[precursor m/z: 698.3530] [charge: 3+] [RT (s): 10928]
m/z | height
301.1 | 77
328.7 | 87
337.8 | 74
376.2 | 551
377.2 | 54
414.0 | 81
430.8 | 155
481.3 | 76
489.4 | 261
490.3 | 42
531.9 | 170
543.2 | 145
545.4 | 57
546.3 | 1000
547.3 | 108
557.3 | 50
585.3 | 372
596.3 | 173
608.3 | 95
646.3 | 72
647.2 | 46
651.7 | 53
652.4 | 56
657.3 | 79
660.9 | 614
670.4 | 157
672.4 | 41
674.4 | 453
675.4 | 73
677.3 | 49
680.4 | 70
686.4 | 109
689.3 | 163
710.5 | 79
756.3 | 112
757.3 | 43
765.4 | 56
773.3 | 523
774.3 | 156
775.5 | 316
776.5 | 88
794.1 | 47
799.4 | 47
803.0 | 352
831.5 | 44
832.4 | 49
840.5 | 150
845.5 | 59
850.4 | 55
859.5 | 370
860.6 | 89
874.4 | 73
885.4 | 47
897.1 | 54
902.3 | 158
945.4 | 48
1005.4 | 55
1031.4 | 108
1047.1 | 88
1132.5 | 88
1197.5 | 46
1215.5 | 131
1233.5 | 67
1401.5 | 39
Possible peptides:
* NDALEMVEETTWQGLK[TMT6plex]: confident
Elemental formula: C88[13C]4H146N21[15N]O31S
Mass error: +1.1 ppm
Explained intensity: 70%
Precursor neutral mass: 2092.037 Da
Stretches of unproven order: N1-A3, M6-V7
Peak labels:
301.1	b_3
376.2	y_1
377.2	y_1+i
414.0	b_4
430.8	y_5^2
481.3	y_6^2
489.4	y_2
490.3	y_2+i
531.9	y_7^2
543.2	b_5
546.3	y_3
547.3	y_3+i
596.3	y_8^2
608.3	b_11-H2O^2
660.9	y_9^2
674.4	y_4
675.4	y_4+i
756.3	b_7-NH3
757.3	b_7-NH3+i
765.4	b_13-H2O^2
773.3	b_7
803.0	b_14^2
831.5	y_12-H2O^2
840.5	y_12^2
850.4	b_15-H2O^2
859.5	b_15^2
885.4	b_8-NH3
897.1	y_13^2
902.3	b_8
1031.4	b_9
1132.5	b_10
1215.5	b_11-H2O
1233.5	b_11
1401.5	b_12-H2O

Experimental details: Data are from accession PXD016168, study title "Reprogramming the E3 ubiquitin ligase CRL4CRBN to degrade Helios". In terms of species, the sample is from Homo sapiens. enzyme=trypsin. Note that the data were acquired on Orbitrap Fusion Lumos with CID fragmentation. Fragments were measured at unit resolution, so match them within 0.5 m/z.